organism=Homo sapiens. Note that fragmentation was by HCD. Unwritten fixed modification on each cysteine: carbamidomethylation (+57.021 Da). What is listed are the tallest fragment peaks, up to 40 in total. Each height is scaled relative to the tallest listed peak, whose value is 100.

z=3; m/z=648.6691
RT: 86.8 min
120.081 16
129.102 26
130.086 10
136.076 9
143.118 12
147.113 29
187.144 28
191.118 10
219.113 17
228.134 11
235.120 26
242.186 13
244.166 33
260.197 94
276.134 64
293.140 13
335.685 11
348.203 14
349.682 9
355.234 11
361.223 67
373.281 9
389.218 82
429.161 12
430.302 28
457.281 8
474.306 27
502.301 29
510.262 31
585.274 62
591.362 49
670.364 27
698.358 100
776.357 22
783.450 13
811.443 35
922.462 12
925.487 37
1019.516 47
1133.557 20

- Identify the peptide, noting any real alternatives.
  - DRQGQIINPSEDPHLPK (secure)

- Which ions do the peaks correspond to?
  129.102 → y1-H2O
130.086 → y1-NH3
147.113 → y1
228.134 → internal-IN
235.120 → internal-PH
244.166 → y2
293.140 → b5++
348.203 → internal-PHL
349.682 → b6++
355.234 → internal-QII
429.161 → internal-PSED
510.262 → y9++
585.274 → b5
591.362 → y5
670.364 → a6
698.358 → b6
783.450 → a7
811.443 → b7
922.462 → y8
925.487 → b8
1019.516 → y9
1133.557 → y10

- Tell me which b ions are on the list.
  b5, b6, b7 and b8.